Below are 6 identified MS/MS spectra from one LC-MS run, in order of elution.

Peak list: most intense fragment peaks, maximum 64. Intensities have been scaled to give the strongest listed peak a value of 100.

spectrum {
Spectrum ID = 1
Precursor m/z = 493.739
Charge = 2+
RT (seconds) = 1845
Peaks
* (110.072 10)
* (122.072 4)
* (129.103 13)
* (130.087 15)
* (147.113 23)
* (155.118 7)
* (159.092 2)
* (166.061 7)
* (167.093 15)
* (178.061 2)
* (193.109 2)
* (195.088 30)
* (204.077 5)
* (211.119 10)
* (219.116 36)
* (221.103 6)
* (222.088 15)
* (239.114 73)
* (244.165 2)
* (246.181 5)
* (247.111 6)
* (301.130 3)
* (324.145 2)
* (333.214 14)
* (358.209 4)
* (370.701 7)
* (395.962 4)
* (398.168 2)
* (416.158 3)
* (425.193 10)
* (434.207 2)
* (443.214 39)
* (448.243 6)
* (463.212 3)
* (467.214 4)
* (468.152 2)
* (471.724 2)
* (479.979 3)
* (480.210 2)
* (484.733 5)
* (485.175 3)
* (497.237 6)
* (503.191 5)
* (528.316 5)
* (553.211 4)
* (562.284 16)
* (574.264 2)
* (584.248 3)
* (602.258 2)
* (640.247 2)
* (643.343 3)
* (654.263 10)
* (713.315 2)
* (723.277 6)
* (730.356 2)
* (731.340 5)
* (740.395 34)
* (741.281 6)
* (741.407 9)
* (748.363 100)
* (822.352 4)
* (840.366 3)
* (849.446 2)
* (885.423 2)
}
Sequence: THWNDSVK
Estimated probability: 0.99
Ion assignments:
- 110.07: imm. H
- 129.10: y1-H2O
- 130.09: y1-NH3
- 147.11: y1
- 159.09: imm. W
- 211.12: a2
- 221.10: b2-H2O
- 239.11: b2
- 246.18: y2
- 301.13: internal WN
- 324.15: internal HW
- 333.21: y3
- 416.16: internal WND
- 425.19: b3
- 434.21: y7-H2O²⁺
- 443.21: y7²⁺
- 448.24: y4
- 484.73: p-H2O²⁺
- 503.19: internal WNDS
- 562.28: y5
- 654.26: b5
- 730.36: y6-H2O
- 731.34: y6-NH3
- 748.36: y6
- 822.35: b7-H2O
- 840.37: b7
- 885.42: y7

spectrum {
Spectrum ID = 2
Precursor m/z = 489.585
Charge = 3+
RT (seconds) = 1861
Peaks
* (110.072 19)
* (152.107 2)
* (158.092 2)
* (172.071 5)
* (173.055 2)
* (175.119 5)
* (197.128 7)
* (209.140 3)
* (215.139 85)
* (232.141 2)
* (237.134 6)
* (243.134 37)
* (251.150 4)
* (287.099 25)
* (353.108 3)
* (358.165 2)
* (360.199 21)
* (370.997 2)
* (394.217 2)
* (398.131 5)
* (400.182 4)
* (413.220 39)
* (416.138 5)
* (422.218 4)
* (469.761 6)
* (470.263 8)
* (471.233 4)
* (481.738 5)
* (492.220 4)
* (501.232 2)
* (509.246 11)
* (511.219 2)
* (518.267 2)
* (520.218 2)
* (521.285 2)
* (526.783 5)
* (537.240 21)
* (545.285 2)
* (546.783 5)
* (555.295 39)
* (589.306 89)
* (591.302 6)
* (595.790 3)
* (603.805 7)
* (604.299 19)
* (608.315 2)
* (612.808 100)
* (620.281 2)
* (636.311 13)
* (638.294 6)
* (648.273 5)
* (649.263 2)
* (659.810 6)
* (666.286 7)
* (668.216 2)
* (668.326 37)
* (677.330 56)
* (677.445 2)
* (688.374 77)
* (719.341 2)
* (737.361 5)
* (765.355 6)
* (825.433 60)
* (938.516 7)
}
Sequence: LEDGNLHVTQGAGR
Estimated probability: 0.99
Ion assignments:
- 110.07: imm. H
- 158.09: y1-NH3
- 172.07: internal GN
- 173.06: internal DG
- 175.12: y1
- 209.14: internal HV-CO
- 215.14: a2
- 232.14: y2
- 237.13: internal HV
- 243.13: b2
- 251.15: internal LH
- 287.10: internal DGN
- 358.17: b3
- 360.20: y4
- 400.18: internal DGNL
- 413.22: y8²⁺
- 416.14: internal EDGN
- 422.22: internal GNLH
- 469.76: y9²⁺
- 471.23: y5-NH3
- 481.74: b9-NH3²⁺
- 511.22: b5-H2O
- 518.27: y10-NH3²⁺
- 526.78: y10²⁺
- 546.78: y11-NH3²⁺
- 555.30: y11²⁺
- 589.31: y6
- 603.81: y12-H2O²⁺
- 604.30: y12-NH3²⁺
- 612.81: y12²⁺
- 668.33: y13-H2O²⁺
- 677.33: y13²⁺
- 688.37: y7
- 825.43: y8
- 938.52: y9

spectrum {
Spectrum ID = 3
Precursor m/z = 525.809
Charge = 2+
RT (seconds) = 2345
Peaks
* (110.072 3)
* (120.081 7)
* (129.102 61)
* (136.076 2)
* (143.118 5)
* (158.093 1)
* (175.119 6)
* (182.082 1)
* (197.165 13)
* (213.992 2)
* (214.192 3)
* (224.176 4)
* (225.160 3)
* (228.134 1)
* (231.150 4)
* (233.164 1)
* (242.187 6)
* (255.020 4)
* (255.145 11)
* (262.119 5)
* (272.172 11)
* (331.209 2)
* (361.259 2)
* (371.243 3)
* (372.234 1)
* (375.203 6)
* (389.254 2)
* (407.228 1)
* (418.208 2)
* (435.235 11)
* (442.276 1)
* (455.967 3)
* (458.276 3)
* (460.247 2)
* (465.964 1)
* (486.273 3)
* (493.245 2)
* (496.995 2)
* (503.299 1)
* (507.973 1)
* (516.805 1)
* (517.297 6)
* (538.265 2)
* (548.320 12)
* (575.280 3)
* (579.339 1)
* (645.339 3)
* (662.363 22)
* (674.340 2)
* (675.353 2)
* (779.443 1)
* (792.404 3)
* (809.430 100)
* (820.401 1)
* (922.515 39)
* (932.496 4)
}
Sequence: KIFNLYPR
Estimated probability: 0.99
Ion assignments:
- 120.08: imm. F
- 136.08: imm. Y
- 158.09: y1-NH3
- 175.12: y1
- 214.19: a2
- 224.18: b2-H2O
- 225.16: b2-NH3
- 228.13: internal NL
- 242.19: b2
- 255.15: y2-NH3
- 262.12: internal FN
- 272.17: y2
- 361.26: a3
- 371.24: b3-H2O
- 375.20: internal IFN
- 389.25: b3
- 418.21: y3-NH3
- 435.24: y3
- 486.27: b4-NH3
- 503.30: b4
- 516.81: p-H2O²⁺
- 517.30: p-NH3²⁺
- 538.27: internal FNLY
- 548.32: y4
- 645.34: y5-NH3
- 662.36: y5
- 779.44: b6
- 792.40: y6-NH3
- 809.43: y6
- 922.52: y7

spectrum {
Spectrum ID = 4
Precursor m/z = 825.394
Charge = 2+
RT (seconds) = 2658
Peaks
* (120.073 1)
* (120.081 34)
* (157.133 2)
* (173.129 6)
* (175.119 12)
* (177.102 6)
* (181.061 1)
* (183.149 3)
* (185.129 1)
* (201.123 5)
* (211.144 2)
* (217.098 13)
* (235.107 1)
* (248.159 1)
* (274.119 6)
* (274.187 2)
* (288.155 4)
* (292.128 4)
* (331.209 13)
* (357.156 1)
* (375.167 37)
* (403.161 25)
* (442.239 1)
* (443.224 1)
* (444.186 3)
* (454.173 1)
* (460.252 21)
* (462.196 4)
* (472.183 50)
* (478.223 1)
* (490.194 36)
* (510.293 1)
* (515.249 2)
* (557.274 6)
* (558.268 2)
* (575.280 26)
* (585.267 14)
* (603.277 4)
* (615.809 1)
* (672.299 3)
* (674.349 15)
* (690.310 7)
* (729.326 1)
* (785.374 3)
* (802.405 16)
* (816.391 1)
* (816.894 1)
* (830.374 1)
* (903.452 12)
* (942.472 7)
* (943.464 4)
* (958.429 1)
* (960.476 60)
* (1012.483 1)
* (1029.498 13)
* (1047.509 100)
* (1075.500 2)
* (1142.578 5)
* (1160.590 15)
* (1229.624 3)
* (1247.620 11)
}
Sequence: [Gln->pyro-Glu]-QSGFSLSGTQVDEGVR
Estimated probability: 0.99
Ion assignments:
- 120.08: imm. F
- 173.13: internal SL-CO
- 175.12: y1
- 181.06: b2-H2O
- 201.12: internal SL
- 217.10: internal FS-H2O
- 235.11: internal FS
- 274.12: internal SGF-H2O
- 274.19: y2
- 288.16: internal SLS
- 292.13: internal SGF
- 331.21: y3
- 375.17: a4
- 403.16: b4
- 442.24: y4-H2O
- 443.22: y4-NH3
- 460.25: y4
- 462.20: a5
- 472.18: b5-H2O
- 490.19: b5
- 515.25: y10-H2O²⁺
- 575.28: y5
- 585.27: b6-H2O
- 603.28: b6
- 672.30: b7-H2O
- 674.35: y6
- 690.31: b7
- 729.33: b8-H2O
- 785.37: y7-NH3
- 802.41: y7
- 816.39: p-H2O²⁺
- 816.89: p-H2O²⁺ isotope
- 830.37: b9-H2O
- 903.45: y8
- 942.47: y9-H2O
- 958.43: b10-H2O
- 960.48: y9
- 1029.50: y10-H2O
- 1047.51: y10
- 1075.50: b11
- 1142.58: y11-H2O
- 1160.59: y11
- 1247.62: y12

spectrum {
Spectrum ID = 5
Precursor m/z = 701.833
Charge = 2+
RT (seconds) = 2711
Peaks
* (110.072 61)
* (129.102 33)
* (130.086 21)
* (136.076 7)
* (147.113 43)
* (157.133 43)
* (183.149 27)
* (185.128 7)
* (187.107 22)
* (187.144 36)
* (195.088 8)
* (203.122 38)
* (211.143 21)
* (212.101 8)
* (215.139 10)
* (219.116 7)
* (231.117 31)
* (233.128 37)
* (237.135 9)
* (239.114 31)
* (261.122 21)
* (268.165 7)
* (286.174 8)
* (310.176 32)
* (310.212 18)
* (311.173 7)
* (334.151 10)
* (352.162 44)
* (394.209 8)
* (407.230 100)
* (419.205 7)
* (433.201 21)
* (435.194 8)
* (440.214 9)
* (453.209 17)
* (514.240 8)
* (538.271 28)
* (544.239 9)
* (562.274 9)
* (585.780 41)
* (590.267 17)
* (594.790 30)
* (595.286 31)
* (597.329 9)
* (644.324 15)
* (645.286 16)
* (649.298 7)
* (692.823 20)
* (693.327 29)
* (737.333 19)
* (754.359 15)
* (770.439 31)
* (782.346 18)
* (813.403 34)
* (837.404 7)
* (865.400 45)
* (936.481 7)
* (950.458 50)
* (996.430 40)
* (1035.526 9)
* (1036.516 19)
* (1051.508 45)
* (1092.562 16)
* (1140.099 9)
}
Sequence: DVHTHFQMPYK
Estimated probability: 0.99
Ion assignments:
- 110.07: imm. H
- 129.10: y1-H2O
- 130.09: y1-NH3
- 136.08: imm. Y
- 147.11: y1
- 187.11: a2
- 233.13: internal PY-CO
- 237.14: internal VH
- 239.11: internal HT
- 261.12: internal PY
- 310.18: y2
- 334.15: b3-H2O
- 352.16: b3
- 407.23: y3
- 433.20: b7²⁺
- 435.19: b4-H2O
- 453.21: b4
- 514.24: internal THFQ
- 538.27: y4
- 544.24: internal HFQM
- 562.27: a5
- 585.78: y9-H2O²⁺
- 590.27: b5
- 594.79: y9²⁺
- 644.32: y10²⁺
- 649.30: y5-NH3
- 692.82: p-H2O²⁺
- 693.33: p-NH3²⁺
- 737.33: b6
- 813.40: y6
- 837.40: a7
- 865.40: b7
- 950.46: y7
- 996.43: b8
- 1051.51: y8

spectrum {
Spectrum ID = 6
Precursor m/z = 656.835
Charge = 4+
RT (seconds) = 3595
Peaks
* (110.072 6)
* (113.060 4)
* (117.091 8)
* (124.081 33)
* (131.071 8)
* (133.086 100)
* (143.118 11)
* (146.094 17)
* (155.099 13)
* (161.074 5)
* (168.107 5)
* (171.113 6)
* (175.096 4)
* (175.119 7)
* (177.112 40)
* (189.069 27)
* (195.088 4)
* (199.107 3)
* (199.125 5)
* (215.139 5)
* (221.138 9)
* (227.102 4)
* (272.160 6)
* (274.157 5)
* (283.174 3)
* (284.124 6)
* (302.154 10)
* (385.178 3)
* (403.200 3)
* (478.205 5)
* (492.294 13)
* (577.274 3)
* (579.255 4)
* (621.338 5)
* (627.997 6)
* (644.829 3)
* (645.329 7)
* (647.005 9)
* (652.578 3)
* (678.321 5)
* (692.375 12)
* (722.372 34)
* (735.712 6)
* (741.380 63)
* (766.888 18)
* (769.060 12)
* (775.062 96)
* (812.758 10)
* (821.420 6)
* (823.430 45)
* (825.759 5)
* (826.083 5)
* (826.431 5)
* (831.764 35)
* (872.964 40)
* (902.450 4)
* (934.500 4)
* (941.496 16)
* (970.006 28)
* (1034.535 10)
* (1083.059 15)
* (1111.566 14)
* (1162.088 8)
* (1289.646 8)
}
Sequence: MGITGPEGHVLSRPEELEAEAVFR
Estimated probability: 0.99
Ion assignments:
- 110.07: imm. H
- 143.12: internal GI-CO
- 161.07: a2
- 171.11: internal GI
- 175.12: y1
- 189.07: b2
- 195.09: internal GH
- 199.11: internal PE-CO
- 215.14: internal IT
- 227.10: internal PE
- 272.16: internal GIT
- 274.16: a3
- 284.12: internal GPE
- 302.15: b3
- 403.20: b4
- 492.29: y4
- 621.34: y5
- 628.00: y16³⁺
- 645.33: y11²⁺
- 647.01: y17³⁺
- 652.58: p-NH3⁴⁺
- 692.38: y6
- 722.37: y19³⁺
- 741.38: y20³⁺
- 766.89: y13²⁺
- 775.06: y21³⁺
- 812.76: y22³⁺
- 821.42: y7
- 823.43: y14²⁺
- 831.76: y23³⁺
- 872.96: y15²⁺
- 902.45: b17²⁺
- 934.50: y8
- 941.50: y16²⁺
- 970.01: y17²⁺
- 1034.54: y18²⁺
- 1083.06: y19²⁺
- 1111.57: y20²⁺
- 1162.09: y21²⁺
- 1289.65: y11

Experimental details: The sample derives from Homo sapiens. Ions fragmented via HCD.